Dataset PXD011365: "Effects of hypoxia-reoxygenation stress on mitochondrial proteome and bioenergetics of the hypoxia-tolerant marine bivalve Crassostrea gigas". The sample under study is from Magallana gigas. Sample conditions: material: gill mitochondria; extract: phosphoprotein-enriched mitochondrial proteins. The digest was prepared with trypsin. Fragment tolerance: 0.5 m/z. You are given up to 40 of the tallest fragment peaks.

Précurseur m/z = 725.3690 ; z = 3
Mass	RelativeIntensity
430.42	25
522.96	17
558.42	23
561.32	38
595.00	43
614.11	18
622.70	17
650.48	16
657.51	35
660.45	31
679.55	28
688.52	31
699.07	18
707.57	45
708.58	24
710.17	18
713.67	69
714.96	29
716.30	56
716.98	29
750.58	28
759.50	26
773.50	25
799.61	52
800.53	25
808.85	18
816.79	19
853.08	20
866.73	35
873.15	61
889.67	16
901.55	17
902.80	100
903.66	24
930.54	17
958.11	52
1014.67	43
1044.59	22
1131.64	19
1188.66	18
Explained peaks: 430.42 y4 | 558.42 y5 | 561.32 b5-H2O | 614.11 b12-H2O 2+ | 622.70 b12 2+ | 657.51 y6 | 679.55 b13-H2O 2+ | 688.52 b13 2+ | 714.96 b14-H2O 2+ | 750.58 b15-H2O 2+ | 759.50 b15 2+ | 799.61 y8 | 800.53 y8 isotope | 808.85 b16 2+ | 873.15 b17 2+ | 889.67 y18-H2O 2+ | 901.55 b18 2+ | 930.54 y9 | 958.11 b19 2+ | 1014.67 b20 2+
Interpretation: QHLLSGGDYGDTMAAVQGLLK
Posterior probability: 90%
Molecular formula: C94H152N26O31S | Error: +0.7 ppm | Explained intensity: 48% | Cleavages seen: 8 of 20 | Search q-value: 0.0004 | Order not fixed by the main ion series: Q1-T12